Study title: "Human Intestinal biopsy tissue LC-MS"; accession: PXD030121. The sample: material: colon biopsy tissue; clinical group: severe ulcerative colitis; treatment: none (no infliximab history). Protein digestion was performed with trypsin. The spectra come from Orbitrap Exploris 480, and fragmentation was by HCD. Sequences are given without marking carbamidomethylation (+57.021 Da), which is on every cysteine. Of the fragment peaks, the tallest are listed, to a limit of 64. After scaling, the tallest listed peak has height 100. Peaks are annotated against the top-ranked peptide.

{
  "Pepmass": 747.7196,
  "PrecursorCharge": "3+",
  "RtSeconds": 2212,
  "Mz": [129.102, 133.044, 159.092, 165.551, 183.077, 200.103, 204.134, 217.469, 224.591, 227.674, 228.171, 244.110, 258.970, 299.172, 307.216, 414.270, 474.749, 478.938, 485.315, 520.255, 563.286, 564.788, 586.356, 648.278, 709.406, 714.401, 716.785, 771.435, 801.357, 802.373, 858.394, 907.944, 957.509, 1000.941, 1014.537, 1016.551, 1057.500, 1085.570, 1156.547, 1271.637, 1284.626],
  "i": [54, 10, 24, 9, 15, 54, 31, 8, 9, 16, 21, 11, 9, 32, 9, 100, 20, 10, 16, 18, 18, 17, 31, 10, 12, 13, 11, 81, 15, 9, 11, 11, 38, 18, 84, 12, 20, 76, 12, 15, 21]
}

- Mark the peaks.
  y2 +GK: 204.134
y4 +PL: 414.270
y5 +A: 485.315
y6 +T: 586.356
y8 +GQ: 771.435
y9 +W: 957.509
y10 +G: 1014.537
y11 +A: 1085.570
y18 2+: 907.944
b2 +AQ: 200.103
b3 +V: 299.172
b7: 709.406
b10 +TCS: 1057.500
b13 +VAG: 1284.626
y1-H2O: 129.102
b2-NH3: 183.077
b10-H2O 2+: 520.255
int(VK): 228.171
int(GW): 244.110
Imm-C(cam): 133.044
Imm-W: 159.092

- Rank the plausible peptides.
  1. AQVKPGQTCSVAGWGQTAPLGK | secure

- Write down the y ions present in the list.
  y2, y4, y5, y6, y8, y9, y10, y11 and y18.

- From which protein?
  Granzyme B (GZMB, P10144), residues 134 to 155.

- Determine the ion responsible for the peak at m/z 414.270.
  The signal at m/z 414.270 is annotated y4: the last 4 residues (PLGK), charge 1+.

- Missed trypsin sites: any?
  None present.